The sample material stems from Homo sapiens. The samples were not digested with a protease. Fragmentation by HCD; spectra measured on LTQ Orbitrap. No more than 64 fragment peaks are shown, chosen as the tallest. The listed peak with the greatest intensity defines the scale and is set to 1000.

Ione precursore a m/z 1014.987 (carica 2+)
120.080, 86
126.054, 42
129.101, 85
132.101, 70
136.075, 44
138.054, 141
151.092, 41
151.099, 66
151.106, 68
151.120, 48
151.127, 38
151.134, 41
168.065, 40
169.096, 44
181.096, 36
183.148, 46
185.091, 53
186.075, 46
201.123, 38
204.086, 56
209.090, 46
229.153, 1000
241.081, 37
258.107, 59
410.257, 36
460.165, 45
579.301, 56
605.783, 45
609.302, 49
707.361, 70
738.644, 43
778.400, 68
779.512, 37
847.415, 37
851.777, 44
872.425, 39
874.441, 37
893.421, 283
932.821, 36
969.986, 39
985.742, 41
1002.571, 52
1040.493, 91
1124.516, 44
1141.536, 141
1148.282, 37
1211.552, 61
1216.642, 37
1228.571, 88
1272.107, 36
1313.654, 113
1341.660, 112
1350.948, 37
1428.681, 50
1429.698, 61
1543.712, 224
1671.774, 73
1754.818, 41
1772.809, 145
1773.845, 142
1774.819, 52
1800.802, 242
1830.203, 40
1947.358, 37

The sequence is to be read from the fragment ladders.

Precursor neutral mass is 2027.959 Da (m/z 1014.987, charge state 2+).

b series, N-terminal end first, starting from the mass of a proton (1.007):
b? 579.301: +578.294 = a stretch that the mass alone does not identify
b? 707.361: +128.060 = Q
b? 778.400: +71.039 = A
b? 893.421: +115.021 = D
b? 1040.493: +147.072 = F
b? 1141.536: +101.043 = T
b? 1228.571: +87.035 = S
b? 1341.660: +113.089 = L/I
b? 1428.681: +87.021 = S
b? 1543.712: +115.031 = D
b? 1671.774: +128.062 = Q
b? 1800.802: +129.028 = E
How far from the last b ion to MH+ minus water? 210.15 = maybe L/I + P; order not shown

So far the sequence reads [578.294 Da]QADFTSLSDQE[210.15 Da], with masses in place of the unread parts. Any L could be I.

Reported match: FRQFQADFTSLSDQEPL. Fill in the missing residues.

Gap 578.294 -> FRQF (578.297)
Gap 210.15 -> PL (210.137)
The whole peptide comes to 2027.959 Da, against 2027.959 measured.

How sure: 0.99
Peak assignments: 229.153: y2; 893.421: b7; 1800.802: b15; 1543.712: b13; 1772.809: a15; 1141.536: b9; 1313.654: a11; 1341.660: b11; 1040.493: b8; 1228.571: b10; 120.080: F immonium; 1671.774: b14; 707.361: b5; 132.101: y1; 778.400: b6; 1211.552: b10-NH3; 258.107: int(QE); 579.301: b4; 1428.681: b12; 460.165: int(SDQE); 605.783: b10-H2O++; 1124.516: b9-NH3; 201.123: int(SL)